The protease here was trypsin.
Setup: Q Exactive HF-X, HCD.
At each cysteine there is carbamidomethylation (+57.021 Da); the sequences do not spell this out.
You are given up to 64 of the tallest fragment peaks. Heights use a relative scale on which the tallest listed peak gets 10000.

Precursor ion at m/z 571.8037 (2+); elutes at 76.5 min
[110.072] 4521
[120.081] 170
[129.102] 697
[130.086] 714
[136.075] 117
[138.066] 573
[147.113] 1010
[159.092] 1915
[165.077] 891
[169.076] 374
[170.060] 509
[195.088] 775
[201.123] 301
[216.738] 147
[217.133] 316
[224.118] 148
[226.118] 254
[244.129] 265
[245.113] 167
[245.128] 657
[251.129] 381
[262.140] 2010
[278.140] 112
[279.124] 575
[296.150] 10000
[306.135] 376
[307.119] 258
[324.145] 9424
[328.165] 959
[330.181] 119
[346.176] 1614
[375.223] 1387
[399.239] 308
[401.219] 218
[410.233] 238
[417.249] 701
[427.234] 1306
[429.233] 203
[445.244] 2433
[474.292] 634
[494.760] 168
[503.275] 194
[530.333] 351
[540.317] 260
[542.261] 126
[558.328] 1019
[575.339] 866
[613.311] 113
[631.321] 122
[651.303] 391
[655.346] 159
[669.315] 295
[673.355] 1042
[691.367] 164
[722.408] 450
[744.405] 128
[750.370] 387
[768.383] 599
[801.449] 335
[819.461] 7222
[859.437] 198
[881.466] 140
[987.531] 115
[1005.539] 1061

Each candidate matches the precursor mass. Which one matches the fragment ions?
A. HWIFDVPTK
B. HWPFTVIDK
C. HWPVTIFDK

HWPFTVIDK, labeled B. Match counts for b and y ions: 6 for A, 14 for B and 9 for C.

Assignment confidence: 99%
Fragment matches: 147.113 is y1, 262.140 is y2, 375.223 is y3, 474.292 is y4, 575.339 is y5, 722.408 is y6, 819.461 is y7, 410.233 is y7²⁺, 1005.539 is y8, 503.275 is y8²⁺, 324.145 is b2, 669.315 is b5, 768.383 is b6, 881.466 is b7, 129.102 is y1-H2O, 130.086 is y1-NH3, 244.129 is y2-H2O, 245.113 is y2-NH3, 801.449 is y7-H2O, 987.531 is y8-H2O, 494.760 is y8-NH3²⁺, 306.135 is b2-H2O, 651.303 is b5-H2O, 750.370 is b6-H2O, 296.150 is a2, 201.123 is int(TV), 217.133 is int(PF-CO), 245.128 is int(PF), 328.165 is int(PFT-H2O), 346.176 is int(PFT), 429.233 is int(TVID), 445.244 is int(PFTV), 558.328 is int(PFTVI), 673.355 is int(PFTVID), 110.072 is Imm-H, 120.081 is Imm-F, 159.092 is Imm-W